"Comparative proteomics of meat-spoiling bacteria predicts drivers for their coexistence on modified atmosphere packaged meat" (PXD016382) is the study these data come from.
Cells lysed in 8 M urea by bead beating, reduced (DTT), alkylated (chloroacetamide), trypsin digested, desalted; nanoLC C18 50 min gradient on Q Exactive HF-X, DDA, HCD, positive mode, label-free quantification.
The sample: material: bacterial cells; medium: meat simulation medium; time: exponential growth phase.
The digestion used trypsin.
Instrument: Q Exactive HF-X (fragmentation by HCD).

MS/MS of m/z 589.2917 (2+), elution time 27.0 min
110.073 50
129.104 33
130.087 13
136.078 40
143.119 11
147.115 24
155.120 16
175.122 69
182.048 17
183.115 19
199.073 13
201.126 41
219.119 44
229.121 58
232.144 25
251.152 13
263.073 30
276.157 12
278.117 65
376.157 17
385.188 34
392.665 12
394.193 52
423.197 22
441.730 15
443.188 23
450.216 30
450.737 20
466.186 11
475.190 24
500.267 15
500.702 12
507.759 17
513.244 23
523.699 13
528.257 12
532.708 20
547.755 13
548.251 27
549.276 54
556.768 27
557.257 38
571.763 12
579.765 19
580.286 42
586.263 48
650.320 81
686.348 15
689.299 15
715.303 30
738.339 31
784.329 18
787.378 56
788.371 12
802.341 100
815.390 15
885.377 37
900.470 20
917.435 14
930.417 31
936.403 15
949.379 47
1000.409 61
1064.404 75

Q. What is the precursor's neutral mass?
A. Take the m/z, subtract 1.00728, multiply what remains by 2, and you get 1176.569 Da.

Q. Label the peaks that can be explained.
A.
y1 175.122
y2 232.144
y5 549.276
y6 650.320
y7 787.378
y7^2+ 394.193
y8 900.470
y8^2+ 450.737
y9^2+ 507.759
b2 278.117
y7-H2O^2+ 385.188
y8-H2O^2+ 441.730
precursor-H2O^2+ 580.286
imm. H 110.073
imm. Y 136.078

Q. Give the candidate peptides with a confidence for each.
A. YNLHTSTEGR
How sure: 99%
Next best: n/a
Further peaks fit a co-eluting peptide: IDM(+15.99)SEYM(+15.99)EK (2+), giving y1 147.115, b2 229.121, y2 276.157, b3 376.157, y3 423.197, y4 586.263, y5 715.303, y6 802.341, y7 949.379, y8 1064.404